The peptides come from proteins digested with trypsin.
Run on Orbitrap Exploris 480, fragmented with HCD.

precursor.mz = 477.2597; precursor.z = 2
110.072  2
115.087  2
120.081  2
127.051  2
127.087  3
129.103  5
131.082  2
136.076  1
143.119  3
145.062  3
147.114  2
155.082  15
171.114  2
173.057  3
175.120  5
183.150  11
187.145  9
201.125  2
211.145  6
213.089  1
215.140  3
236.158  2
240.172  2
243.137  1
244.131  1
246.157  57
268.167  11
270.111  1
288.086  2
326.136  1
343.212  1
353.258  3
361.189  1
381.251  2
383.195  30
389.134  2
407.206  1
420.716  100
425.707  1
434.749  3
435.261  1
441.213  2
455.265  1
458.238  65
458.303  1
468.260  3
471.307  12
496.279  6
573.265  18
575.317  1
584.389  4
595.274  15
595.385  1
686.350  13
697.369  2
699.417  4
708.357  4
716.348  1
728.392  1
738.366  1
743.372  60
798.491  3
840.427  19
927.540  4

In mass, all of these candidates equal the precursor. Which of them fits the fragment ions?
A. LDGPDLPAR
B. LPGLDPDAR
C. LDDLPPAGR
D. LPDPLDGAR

Choose B, LPGLDPDAR.

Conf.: 0.99
Fragment annotation:
PG-CO internal 127.09
GL-CO internal 143.12
PG internal 155.08
GL internal 171.11
y1 175.12
a2 183.15
b2 211.15
DP internal 213.09
a3 240.17
y2 246.16
b3 268.17
a4 353.26
y3 361.19
b4 381.25
PGLD internal 383.20
y8++ 420.72
y4-NH3 441.21
y4 458.24
b5 496.28
y5 573.27
b6-H2O 575.32
PGLDPD internal 595.27
y6 686.35
b7 708.36
y7 743.37
y8 840.43